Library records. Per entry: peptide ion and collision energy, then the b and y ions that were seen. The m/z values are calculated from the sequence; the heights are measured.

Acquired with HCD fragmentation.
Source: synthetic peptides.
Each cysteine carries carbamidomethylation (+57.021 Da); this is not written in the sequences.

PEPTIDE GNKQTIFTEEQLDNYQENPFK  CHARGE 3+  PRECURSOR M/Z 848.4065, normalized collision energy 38
147.113, 31 y1
172.072, 9 b2
294.181, 32 y2
300.167, 9 b3
391.234, 100 y3
428.225, 22 b4
505.277, 40 y4
529.273, 13 b5
634.320, 29 y5
642.357, 8 b6
762.378, 13 y6
890.473, 7 b8
925.441, 14 y7
1039.484, 13 y8
1154.511, 28 y9
1267.595, 6 y10

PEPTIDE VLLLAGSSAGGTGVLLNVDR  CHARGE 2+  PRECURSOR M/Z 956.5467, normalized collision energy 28
175.119, 22 y1
213.160, 60 b2
290.146, 15 y2
326.244, 84 b3
389.214, 8 y3
439.328, 16 b4
503.257, 27 y4
510.365, 14 b5
567.386, 7 b6
616.341, 23 y5
654.419, 6 b7
729.425, 30 y6
793.928, 6 y17(2+)
885.515, 21 y8
986.563, 9 y9
1043.584, 24 y10
1100.606, 80 y11
1171.643, 48 y12
1258.675, 55 y13
1345.707, 29 y14
1402.729, 100 y15
1473.766, 62 y16

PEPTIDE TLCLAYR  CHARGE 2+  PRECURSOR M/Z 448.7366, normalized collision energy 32
175.119, 9 y1
215.139, 11 b2
338.182, 6 y2
341.671, 4 y5(2+)
375.170, 3 b3
398.213, 1 y6(2+)
409.219, 22 y3
488.254, 1 b4
522.303, 29 y4
682.334, 100 y5
795.418, 4 y6

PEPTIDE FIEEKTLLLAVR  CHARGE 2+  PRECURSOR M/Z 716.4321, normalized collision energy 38
175.119, 38 y1
261.160, 42 b2
274.187, 6 y2
345.224, 16 y3
390.202, 13 b3
457.313, 6 y8(2+)
458.309, 25 y4
521.835, 1 y9(2+)
571.393, 34 y5
586.356, 3 y10(2+)
642.898, 5 y11(2+)
684.477, 44 y6
748.388, 5 b6
785.524, 100 y7
913.619, 46 y8
974.556, 1 b8
1042.662, 41 y9
1171.704, 66 y10
1284.789, 2 y11

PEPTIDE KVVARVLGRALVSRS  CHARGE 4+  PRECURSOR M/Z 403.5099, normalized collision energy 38
106.050, 12 y1
262.151, 7 y2
349.183, 17 y3
412.279, 3 b8(2+)
423.251, 6 y8(2+)
428.933, 5 y12(3+)
448.251, 27 y4
450.630, 4 b13(3+)
461.956, 52 y13(3+)
479.793, 14 y9(2+)
494.979, 100 y14(3+)
529.327, 19 y10(2+)
554.377, 3 b5
561.336, 14 y5
632.373, 18 y6

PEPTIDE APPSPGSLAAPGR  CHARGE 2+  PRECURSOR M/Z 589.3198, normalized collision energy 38
169.097, 45 b2
175.119, 6 y1
232.140, 1 y2
266.150, 7 b3
329.193, 16 y3
353.182, 7 b4
400.230, 12 y4
413.233, 27 y9(2+)
450.235, 1 b5
456.749, 4 y10(2+)
471.267, 16 y5
505.275, 6 y11(2+)
553.801, 58 y12(2+)
584.352, 7 y6
671.383, 7 y7
707.372, 1 b8
728.405, 13 y8
778.409, 2 b9
825.458, 62 y9
912.490, 19 y10
1009.543, 100 y11
1106.595, 1 y12